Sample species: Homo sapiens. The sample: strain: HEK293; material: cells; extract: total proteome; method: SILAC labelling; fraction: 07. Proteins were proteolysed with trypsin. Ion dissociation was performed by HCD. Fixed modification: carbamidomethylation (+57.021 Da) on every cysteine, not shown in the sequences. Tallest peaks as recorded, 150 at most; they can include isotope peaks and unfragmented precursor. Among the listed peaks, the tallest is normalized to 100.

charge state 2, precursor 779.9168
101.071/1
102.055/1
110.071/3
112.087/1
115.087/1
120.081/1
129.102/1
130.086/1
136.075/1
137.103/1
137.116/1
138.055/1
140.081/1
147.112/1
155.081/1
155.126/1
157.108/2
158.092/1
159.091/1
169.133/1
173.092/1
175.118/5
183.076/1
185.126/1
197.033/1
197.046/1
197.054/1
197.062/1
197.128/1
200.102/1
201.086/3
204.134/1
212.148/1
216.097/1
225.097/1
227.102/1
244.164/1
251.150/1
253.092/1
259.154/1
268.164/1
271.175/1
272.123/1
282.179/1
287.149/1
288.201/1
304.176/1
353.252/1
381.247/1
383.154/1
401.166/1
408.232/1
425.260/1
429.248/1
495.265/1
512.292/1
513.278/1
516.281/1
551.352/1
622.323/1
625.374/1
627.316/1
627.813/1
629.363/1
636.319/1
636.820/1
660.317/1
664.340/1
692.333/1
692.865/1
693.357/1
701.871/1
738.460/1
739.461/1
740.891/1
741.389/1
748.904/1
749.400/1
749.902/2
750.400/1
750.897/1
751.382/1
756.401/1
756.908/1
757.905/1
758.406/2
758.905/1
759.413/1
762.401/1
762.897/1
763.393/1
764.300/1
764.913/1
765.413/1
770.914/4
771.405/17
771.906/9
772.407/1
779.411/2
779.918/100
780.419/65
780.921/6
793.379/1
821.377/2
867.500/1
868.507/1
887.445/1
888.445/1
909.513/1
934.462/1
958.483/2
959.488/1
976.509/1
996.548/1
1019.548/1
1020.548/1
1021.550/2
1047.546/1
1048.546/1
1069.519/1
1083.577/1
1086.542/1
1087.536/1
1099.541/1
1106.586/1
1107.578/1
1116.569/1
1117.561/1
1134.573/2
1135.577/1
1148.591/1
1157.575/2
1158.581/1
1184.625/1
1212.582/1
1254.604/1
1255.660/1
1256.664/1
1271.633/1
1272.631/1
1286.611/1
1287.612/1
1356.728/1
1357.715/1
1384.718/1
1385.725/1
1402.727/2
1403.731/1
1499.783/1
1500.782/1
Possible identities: {"RFATSEELLSHLR": "99%"}
Mods: none
Monoisotopic mass: 1557.8263 Da
Error: -4.7 ppm
Peak annotations: 102.06 (immonium E), 110.07 (immonium H), 112.09 (immonium R-NH3), 120.08 (immonium F), 155.08 (int(AT-H2O)), 157.11 (y1-H2O), 158.09 (y1-NH3), 173.09 (int(AT)), 175.12 (y1), 225.10 (int(SH)), 251.15 (int(HL)), 271.18 (y2-NH3), 287.15 (b2-NH3), 288.20 (y2), 304.18 (b2), 408.23 (y3-NH3), 425.26 (y3), 495.27 (y4-NH3), 512.29 (y4), 625.37 (y5), 627.32 (b11-H2O^2), 627.81 (b11-H2O^2 13C), 636.32 (b11^2), 636.82 (b11^2 13C), 664.34 (a6), 692.33 (b6), 692.87 (b12^2), 693.36 (y12-NH3^2), 701.87 (y12^2), 738.46 (y6), 739.46 (y6 13C), 770.91 (parent-H2O^2), 771.41 (parent-NH3^2), 771.91 (parent-NH3^2 13C), 772.41 (parent-NH3^2 13C2), 779.92 (parent^2), 780.42 (parent^2 13C), 780.92 (parent^2 13C2), 793.38 (a7), 821.38 (b7), 867.50 (y7), 868.51 (y7 13C), 934.46 (b8), 996.55 (y8), 1019.55 (a9), 1020.55 (a9 13C), 1047.55 (b9), 1048.55 (b9 13C), 1083.58 (y9), 1106.59 (a10), 1116.57 (b10-H2O), 1134.57 (b10), 1135.58 (b10 13C), 1184.63 (y10), 1254.60 (b11-NH3), 1255.66 (y11), 1256.66 (y11 13C), 1271.63 (b11), 1272.63 (b11 13C), 1356.73 (a12), 1384.72 (b12), 1385.73 (b12 13C), 1402.73 (y12), 1403.73 (y12 13C)